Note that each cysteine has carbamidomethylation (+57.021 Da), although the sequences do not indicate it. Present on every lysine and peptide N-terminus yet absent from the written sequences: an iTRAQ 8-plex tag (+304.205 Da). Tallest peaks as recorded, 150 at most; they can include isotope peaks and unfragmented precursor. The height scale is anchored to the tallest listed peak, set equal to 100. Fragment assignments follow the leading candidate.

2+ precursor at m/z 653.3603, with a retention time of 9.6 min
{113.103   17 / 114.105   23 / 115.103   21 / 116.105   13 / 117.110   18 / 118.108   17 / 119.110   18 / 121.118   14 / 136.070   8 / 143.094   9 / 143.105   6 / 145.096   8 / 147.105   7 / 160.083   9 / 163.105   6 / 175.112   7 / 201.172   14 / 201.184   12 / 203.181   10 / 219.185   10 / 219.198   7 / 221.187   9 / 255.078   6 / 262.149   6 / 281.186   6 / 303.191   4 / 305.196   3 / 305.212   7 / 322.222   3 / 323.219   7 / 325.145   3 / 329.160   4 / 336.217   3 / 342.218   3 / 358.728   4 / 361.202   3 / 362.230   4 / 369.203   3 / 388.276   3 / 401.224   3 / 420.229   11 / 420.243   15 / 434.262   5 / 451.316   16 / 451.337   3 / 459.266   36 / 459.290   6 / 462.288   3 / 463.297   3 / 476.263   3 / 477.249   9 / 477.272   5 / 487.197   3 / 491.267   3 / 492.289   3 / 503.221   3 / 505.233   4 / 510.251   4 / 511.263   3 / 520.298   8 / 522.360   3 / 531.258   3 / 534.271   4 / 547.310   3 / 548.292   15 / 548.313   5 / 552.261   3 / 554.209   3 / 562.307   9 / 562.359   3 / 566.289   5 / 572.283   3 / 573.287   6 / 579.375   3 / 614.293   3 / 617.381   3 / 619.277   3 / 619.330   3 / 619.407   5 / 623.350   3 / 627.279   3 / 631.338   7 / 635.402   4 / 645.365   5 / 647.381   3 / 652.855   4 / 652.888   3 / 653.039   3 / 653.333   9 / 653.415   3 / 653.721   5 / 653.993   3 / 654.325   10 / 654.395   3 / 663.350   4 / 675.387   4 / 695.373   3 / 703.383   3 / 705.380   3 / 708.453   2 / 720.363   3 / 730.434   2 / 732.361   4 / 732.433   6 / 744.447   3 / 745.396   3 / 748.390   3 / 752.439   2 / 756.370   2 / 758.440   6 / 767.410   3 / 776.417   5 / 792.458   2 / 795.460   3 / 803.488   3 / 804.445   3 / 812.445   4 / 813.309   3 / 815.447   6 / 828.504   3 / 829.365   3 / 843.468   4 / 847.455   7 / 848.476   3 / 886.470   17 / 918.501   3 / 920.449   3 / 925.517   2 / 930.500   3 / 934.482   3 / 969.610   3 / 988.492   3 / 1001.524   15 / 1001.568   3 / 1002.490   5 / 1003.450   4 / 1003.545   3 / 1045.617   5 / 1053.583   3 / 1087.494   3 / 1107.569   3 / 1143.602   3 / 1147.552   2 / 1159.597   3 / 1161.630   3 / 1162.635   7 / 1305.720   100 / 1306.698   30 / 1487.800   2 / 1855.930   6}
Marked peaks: 113.103 -> reporter, 114.105 -> reporter, 115.103 -> reporter, 116.105 -> reporter, 117.110 -> reporter, 118.108 -> reporter, 119.110 -> reporter, 121.118 -> reporter, 305.212 -> whole tag, 420.243 -> b1, 459.266 -> y5, 491.267 -> b2, 562.307 -> b3, 614.293 -> y7-NH3, 675.387 -> b4, 732.433 -> b5, 815.447 -> y9, 847.455 -> b6, 886.470 -> y10
Rank 1: DAALGN(deam)GGLGR (confidence 45%)
Precursor neutral mass: 1304.706 Da

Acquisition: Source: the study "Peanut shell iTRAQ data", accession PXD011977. organism=Arachis hypogaea. Sample details: run type: fraction series; material: shell; extract: high-pH reversed-phase peptide fraction; itraq channels: mixed treatment conditions. Protein cleavage by trypsin. Run on TripleTOF 5600.